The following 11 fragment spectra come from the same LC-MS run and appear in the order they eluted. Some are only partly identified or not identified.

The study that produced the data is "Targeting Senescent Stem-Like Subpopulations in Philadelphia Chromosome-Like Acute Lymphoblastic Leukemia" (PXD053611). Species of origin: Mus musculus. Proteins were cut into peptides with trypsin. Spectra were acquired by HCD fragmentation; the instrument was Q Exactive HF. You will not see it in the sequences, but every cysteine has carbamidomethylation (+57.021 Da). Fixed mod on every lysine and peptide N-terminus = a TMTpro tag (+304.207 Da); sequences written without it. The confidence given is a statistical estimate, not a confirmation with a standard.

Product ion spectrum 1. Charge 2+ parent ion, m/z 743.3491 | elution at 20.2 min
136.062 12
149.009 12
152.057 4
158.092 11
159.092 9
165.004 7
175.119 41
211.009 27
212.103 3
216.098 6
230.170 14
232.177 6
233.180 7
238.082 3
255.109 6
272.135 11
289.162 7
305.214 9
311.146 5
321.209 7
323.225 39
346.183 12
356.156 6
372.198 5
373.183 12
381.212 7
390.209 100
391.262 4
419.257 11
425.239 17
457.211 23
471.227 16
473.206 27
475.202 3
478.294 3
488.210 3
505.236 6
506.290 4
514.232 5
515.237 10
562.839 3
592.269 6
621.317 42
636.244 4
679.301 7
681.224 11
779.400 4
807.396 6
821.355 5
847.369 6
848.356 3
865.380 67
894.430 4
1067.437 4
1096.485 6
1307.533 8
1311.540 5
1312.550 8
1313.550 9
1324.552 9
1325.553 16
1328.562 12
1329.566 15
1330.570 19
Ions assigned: y1-17 158.092, immonium W 159.092, y1 175.119, internal-TN 216.098, y2-17 272.135, y2 289.162, cleaved tag 305.214, y3-18 372.198, y3-17 373.183, y3 390.209, a1 391.262, b1 419.257, a2 478.294, y4-17 488.210, y4 505.236, b2 506.290, y5 592.269, b3 621.317, y6 679.301, a4 779.400, b4 807.396, y7-18 847.369, y7-17 848.356, y7 865.380, b5 894.430, y9 1067.437, b7 1096.485
Interpretation: NSDWSSDTNR
Estimated confidence: 0.99
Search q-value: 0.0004

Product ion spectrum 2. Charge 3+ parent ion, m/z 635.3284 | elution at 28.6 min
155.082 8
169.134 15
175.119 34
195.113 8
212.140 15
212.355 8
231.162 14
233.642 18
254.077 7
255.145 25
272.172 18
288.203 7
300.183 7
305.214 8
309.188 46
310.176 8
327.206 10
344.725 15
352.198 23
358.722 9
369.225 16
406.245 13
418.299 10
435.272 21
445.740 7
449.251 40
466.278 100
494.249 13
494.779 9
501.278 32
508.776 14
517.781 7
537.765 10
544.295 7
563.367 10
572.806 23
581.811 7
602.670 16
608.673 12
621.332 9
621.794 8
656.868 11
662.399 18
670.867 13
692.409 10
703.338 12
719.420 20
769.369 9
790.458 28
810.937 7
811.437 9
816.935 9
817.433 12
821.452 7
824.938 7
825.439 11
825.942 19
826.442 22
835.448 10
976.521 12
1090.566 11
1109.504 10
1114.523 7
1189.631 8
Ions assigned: internal-GP 155.082, y1 175.119, internal-PP 195.113, b1^2+ 231.162, y4^2+ 233.642, y2-17 255.145, y2 272.172, cleaved tag 305.214, b3-98^2+ 309.188, y3-17 352.198, b4-98^2+ 358.722, y3 369.225, y4-17 449.251, y4 466.278, b7-98^2+ 508.776, b8-98^2+ 544.295, b9-98^2+ 572.806, precursor-98^3+ 602.670, b10-98^2+ 621.332, b9^2+ 621.794, y6 662.399, b11-98^2+ 670.867, y7 719.420, y8 790.458, y10 976.521, y11 1090.566, b7 1114.523, y12 1189.631
Interpretation: RSS[Phospho]VNGEAGPVPPPR
Estimated confidence: 0.85
Runners-up: RS[Phospho]SVNGEAGPVPPPR 0.15
The site of the modification is ambiguous.
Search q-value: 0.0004

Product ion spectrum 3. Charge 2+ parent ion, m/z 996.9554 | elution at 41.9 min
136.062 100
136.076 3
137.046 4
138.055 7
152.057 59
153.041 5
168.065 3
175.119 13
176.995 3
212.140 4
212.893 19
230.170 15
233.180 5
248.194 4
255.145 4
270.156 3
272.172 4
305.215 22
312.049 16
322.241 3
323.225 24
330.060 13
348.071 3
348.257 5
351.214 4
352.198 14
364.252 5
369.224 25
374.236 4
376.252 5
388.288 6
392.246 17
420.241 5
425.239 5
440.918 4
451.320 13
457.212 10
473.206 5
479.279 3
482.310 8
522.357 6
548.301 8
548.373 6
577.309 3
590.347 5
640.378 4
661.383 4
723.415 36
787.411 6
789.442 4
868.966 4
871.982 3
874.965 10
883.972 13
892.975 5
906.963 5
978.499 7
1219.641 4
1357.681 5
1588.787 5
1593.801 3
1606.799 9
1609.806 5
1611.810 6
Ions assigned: y1 175.119, y2-17 255.145, y2 272.172, cleaved tag 305.215, y3-18 351.214, y3-17 352.198, a1 364.252, y3 369.224, b1 392.246, b2 479.279, y4 482.310, b3-98 548.301, y6 640.378, b4-98 661.383, y7-64 723.415, y7 787.411, b5-98 789.442
Interpretation: SSS[Phospho]LQGM[Oxidation]DM[Oxidation]ASLPPR
Estimated confidence: 0.98
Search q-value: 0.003

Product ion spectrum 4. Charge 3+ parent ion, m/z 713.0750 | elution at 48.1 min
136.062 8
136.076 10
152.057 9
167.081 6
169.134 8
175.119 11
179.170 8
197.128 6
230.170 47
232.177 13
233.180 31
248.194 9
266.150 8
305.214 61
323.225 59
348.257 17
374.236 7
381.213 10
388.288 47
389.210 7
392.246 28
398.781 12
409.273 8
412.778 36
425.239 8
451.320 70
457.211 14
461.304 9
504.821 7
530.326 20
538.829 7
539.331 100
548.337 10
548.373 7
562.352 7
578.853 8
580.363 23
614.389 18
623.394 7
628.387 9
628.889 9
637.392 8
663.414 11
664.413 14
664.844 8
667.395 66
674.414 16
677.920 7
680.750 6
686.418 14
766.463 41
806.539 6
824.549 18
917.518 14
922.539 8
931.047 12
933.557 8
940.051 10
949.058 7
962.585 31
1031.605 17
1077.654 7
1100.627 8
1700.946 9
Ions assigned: internal-PV-28 169.134, internal-PV 197.128, cleaved tag 305.214, b1 392.246, b2^2+ 412.778, y1 451.320, b3^2+ 461.304, b4^2+ 504.821, b5-98^2+ 539.331, y2-18 562.352, y2 580.363, b7-98^2+ 637.392, y3 667.395, y4 766.463, b2-18 806.539, b2 824.549, y6 962.585, y7-98 1031.605, b5-98 1077.654
Interpretation: SKPSS[Phospho]PVVSEK
Estimated confidence: 0.98
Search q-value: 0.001

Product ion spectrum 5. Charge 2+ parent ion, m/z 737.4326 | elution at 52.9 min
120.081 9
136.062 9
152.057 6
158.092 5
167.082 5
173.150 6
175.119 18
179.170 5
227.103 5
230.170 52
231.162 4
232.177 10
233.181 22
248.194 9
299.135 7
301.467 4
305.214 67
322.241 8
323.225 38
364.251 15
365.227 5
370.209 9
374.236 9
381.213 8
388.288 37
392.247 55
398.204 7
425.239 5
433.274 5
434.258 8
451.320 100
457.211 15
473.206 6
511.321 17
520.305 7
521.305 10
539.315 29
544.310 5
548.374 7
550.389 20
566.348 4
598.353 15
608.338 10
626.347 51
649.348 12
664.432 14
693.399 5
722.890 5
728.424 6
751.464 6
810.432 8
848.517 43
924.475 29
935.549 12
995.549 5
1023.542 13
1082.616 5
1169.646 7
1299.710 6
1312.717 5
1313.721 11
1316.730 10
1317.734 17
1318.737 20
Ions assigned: immonium F 120.081, internal-PSN 299.135, cleaved tag 305.214, a1 364.251, b1 392.247, internal-PSNV 398.204, y1 451.320, a2 511.321, b2-18 521.305, b2 539.315, y2 550.389, a3 598.353, b3-18 608.338, b3 626.347, y3 664.432, precursor-18^2+ 728.424, y4 751.464, b5 810.432, y5 848.517, b6 924.475, y6 935.549, a7 995.549, b7 1023.542, y7 1082.616
Interpretation: SFSPSNVK
Estimated confidence: 0.99
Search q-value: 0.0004

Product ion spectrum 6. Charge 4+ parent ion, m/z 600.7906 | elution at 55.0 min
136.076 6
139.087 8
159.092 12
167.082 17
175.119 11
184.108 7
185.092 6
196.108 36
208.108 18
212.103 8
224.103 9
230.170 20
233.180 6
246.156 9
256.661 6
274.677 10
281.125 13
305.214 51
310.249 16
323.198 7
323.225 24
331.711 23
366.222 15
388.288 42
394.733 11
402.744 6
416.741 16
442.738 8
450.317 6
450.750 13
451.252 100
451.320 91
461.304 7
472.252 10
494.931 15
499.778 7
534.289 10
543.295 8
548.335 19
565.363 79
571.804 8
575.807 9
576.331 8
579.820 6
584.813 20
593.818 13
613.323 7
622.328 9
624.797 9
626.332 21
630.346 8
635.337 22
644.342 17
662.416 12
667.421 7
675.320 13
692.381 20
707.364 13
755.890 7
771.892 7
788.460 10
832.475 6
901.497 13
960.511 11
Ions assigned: immonium W 159.092, internal-PS-18 167.082, internal-PN-28 184.108, internal-PS 185.092, internal-PN 212.103, b2^2+ 274.677, cleaved tag 305.214, y3-17^2+ 323.198, y3^2+ 331.711, y4-98^2+ 366.222, b4^2+ 416.741, b5-98^2+ 451.252, y1 451.320, b6-98^2+ 499.778, b7-98^2+ 543.295, y2-17 548.335, y2 565.363, b8-98^2+ 593.818, b9-98^2+ 644.342, y3 662.416, a3 667.421, b4 832.475, b5-98 901.497
Interpretation: SRFHS[Phospho]PSTTWS[Phospho]PNK
Estimated confidence: 0.99

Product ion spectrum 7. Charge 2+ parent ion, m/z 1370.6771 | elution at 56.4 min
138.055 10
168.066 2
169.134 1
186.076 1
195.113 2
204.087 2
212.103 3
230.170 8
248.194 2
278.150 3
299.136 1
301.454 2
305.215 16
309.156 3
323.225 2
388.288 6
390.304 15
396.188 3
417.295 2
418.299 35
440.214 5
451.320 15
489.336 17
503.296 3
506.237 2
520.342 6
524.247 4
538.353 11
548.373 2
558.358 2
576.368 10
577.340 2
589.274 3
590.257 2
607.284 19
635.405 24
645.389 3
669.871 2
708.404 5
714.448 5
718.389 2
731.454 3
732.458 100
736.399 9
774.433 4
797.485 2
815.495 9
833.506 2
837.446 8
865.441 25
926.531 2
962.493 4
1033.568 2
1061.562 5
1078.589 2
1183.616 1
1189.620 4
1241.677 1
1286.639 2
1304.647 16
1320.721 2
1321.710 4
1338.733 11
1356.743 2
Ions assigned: internal-PP 195.113, internal-PN 212.103, cleaved tag 305.215, internal-PPN 309.156, a1 390.304, b1 418.299, internal-PVQD 440.214, y1 451.320, b2 489.336, y2-18 520.342, y2 538.353, a3 548.373, b3-18 558.358, b3 576.368, y3 635.405, y10-98^2+ 669.871, a4 708.404, y4-18 714.448, b4-18 718.389, y4 732.458, b4 736.399, y5-18 815.495, y5 833.506, a5 837.446, b5 865.441, b6 962.493, a7 1033.568, b7 1061.562, b8 1189.620, y9-98 1241.677, b9-18 1286.639, b9 1304.647, y10-98 1338.733
Interpretation: IASCEPVQDPPNS[Phospho]QTPPSK
Estimated confidence: 0.60
Runners-up: IASCEPVQDPPNSQT[Phospho]PPSK 0.40
The site of the modification is ambiguous.

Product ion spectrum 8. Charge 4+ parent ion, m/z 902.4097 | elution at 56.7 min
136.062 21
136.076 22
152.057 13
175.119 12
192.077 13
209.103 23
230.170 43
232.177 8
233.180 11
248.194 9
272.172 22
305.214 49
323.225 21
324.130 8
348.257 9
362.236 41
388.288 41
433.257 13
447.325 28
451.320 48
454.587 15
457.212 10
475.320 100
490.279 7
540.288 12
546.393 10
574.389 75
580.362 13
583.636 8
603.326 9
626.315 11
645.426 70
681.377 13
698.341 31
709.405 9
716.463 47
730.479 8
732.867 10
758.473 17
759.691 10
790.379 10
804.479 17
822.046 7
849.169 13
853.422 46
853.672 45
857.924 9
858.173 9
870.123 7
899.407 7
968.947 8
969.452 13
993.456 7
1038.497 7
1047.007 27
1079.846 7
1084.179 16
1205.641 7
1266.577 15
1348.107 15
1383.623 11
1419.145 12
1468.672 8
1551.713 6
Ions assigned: immonium Y 136.076, cleaved tag 305.214, b1 362.236, y4^2+ 433.257, a2 447.325, y1 451.320, y9^3+ 454.587, b2 475.320, y11^3+ 540.288, a3 546.393, b3 574.389, y2 580.362, y8^2+ 603.326, y13^3+ 626.315, b4 645.426, y9^2+ 681.377, y15^3+ 698.341, y3 709.405, b5 716.463, y15-17^2+ 1038.497, y15^2+ 1047.007, y8 1205.641
Interpretation: GLVAAYS[Phospho]GES[Phospho]DSEEEQERGGPEREEK
Estimated confidence: 0.55
Runners-up: GLVAAY[Phospho]S[Phospho]GESDSEEEQERGGPEREEK 0.30; GLVAAY[Phospho]SGES[Phospho]DSEEEQERGGPEREEK 0.10
The site of the modification is ambiguous.

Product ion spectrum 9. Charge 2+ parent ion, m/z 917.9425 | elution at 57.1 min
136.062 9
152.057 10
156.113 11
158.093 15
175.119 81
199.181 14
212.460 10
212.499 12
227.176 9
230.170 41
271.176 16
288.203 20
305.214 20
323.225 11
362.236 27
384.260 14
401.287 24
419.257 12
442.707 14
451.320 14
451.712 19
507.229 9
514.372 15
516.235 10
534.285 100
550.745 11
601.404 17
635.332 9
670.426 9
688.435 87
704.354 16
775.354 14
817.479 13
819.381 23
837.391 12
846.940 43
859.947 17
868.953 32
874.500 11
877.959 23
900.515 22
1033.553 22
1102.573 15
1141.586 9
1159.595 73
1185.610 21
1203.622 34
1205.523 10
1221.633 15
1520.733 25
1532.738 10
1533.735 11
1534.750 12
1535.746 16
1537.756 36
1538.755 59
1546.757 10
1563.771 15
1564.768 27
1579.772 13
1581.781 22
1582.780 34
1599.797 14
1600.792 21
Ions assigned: y1-17 158.093, y1 175.119, internal-II-28 199.181, internal-II 227.176, y2-17 271.176, y2 288.203, cleaved tag 305.214, b1 362.236, y3-17 384.260, y3 401.287, b2 419.257, y4 514.372, b3 534.285, y5 601.404, b4 635.332, y6-18 670.426, y6 688.435, b5-18 704.354, y7 817.479, b6-18 819.381, b6 837.391, precursor-98^2+ 868.953, y8-98 900.515, y10-98 1102.573, y11-98 1203.622
Interpretation: GGDTSDT[Phospho]ESSIIIR
Estimated confidence: 0.90
Runners-up: GGDTS[Phospho]DTESSIIIR 0.05
The site of the modification is ambiguous.
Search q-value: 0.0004

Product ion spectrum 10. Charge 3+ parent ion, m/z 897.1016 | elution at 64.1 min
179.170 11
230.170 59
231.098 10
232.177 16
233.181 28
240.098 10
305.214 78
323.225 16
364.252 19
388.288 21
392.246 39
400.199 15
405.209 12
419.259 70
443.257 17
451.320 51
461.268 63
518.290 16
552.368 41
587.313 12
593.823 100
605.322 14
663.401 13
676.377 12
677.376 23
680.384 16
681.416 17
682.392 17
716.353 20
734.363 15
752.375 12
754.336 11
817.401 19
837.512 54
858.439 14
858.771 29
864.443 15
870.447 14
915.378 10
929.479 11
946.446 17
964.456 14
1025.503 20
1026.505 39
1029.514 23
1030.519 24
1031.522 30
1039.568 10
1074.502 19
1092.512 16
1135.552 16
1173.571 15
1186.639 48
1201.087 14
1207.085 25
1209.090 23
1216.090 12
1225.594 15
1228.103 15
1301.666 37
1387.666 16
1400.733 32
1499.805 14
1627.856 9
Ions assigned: internal-ET 231.098, cleaved tag 305.214, a1 364.252, b1 392.246, y4^2+ 419.259, y1 451.320, b2-18 461.268, b3-18 518.290, y2 552.368, y7^2+ 593.823, b4-98 605.322, y3-18 663.401, y3 681.416, b5-98 734.363, y4 837.512, precursor-98^3+ 864.443, y12-17^2+ 870.447, b6-18 915.378, y13^2+ 929.479, b7-98 964.456, y6 1039.568, b8-98 1092.512, y7 1186.639, y8 1301.666, y9 1400.733, y10 1499.805, y11 1627.856
Interpretation: SSGS[Phospho]ETEQVVDFSDRETK
Estimated confidence: 0.45
Runners-up: SS[Phospho]GSETEQVVDFSDRETK 0.45
The site of the modification is ambiguous.

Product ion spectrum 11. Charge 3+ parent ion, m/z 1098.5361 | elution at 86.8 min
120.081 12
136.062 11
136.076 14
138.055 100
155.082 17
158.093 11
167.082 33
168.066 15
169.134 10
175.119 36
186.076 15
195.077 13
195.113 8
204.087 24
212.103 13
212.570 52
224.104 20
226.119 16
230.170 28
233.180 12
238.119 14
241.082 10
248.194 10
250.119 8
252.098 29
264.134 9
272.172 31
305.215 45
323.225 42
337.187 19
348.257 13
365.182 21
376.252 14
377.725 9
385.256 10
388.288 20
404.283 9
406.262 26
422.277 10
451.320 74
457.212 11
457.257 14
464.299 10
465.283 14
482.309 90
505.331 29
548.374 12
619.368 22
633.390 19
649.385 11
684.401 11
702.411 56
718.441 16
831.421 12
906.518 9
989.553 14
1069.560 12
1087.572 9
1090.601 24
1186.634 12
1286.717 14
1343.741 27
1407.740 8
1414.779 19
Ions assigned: y1-17 158.093, y1 175.119, internal-AGP 226.119, cleaved tag 305.215, y3 385.256, b1 406.262, y4-18 464.299, y4-17 465.283, y4 482.309, b2 505.331, y5 619.368, b3 633.390, b4-98 702.411, y6 718.441, y8 906.518, y9-64 989.553, b8-98 1087.572, y10-64 1090.601, b9-98 1186.634, y12-64 1286.717, y13-64 1343.741, y13 1407.740, y14-64 1414.779
Interpretation: TVQS[Phospho]PNSSVPS[Phospho]PGLAGPVTM[Oxidation]TSVHPPIR
Estimated confidence: 0.85